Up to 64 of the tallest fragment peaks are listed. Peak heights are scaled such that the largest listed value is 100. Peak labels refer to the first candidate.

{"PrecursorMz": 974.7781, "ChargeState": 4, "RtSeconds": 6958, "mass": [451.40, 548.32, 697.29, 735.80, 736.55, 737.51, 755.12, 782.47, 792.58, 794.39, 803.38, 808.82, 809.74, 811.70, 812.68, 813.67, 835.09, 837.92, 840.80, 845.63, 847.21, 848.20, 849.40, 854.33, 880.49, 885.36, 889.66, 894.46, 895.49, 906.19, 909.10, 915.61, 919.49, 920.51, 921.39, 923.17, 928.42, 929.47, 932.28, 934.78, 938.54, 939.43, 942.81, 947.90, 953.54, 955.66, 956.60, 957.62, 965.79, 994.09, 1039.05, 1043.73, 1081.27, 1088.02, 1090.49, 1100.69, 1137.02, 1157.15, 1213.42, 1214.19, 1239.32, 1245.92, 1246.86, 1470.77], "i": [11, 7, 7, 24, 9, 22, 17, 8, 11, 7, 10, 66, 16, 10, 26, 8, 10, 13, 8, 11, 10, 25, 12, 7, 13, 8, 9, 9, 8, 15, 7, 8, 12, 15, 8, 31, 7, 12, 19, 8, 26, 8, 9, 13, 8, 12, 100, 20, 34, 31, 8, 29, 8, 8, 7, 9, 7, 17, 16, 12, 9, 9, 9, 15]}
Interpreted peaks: 451.40 = y1+, 782.47 = y4+, 919.49 = y5+, 1470.77 = y11+, 792.58 = y12++, 906.19 = y14++, 955.66 = y15++, 1137.02 = y18++, 737.51 = b1+, 697.29 = b7++, 755.12 = b8++, 812.68 = b9++, 848.20 = b10++, 929.47 = b11++, 994.09 = b12++, 1043.73 = b13++, 1157.15 = b15++, 1039.05 = b23+++
Plausible peptides:
1. [+304.2071]-K[+304.2071]PPMMSIDDAYEVLNLPVGQGLHDESK[+304.2071]	confident
Monoisotopic mass: 3895.0681 Da; Precursor mass error: +3.9 ppm; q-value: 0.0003; Protein match: DnaJ heat shock protein family (Hsp40) member C13 (Dnajc13, A0A8I6AFJ7); Taxon: Rattus norvegicus; Neutral mass: 3895.083 Da; Residues the ladder does not order: P2-I7, L14-N15, P17-L22, D24-S26

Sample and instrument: The sample was sourced from Rattus norvegicus. Tissue lysed, trypsin digested, TMTpro 16-plex labelled and pooled; high pH reversed-phase fractionation (20 fractions) or TiO2/FeNTA phosphopeptide enrichment; nano-LC Orbitrap Fusion Lumos, SPS-MS3. The sample: strain: Sprague Dawley; material: supraoptic nucleus (neuronal cell bodies); group: treatments mixed within TMT plex: control and 48 h water deprivation; fraction: 12. Digestion enzyme: trypsin. Instrument used: Orbitrap Fusion Lumos. Fragmentation used: CID. Expect fragment mass errors of up to 0.5 m/z.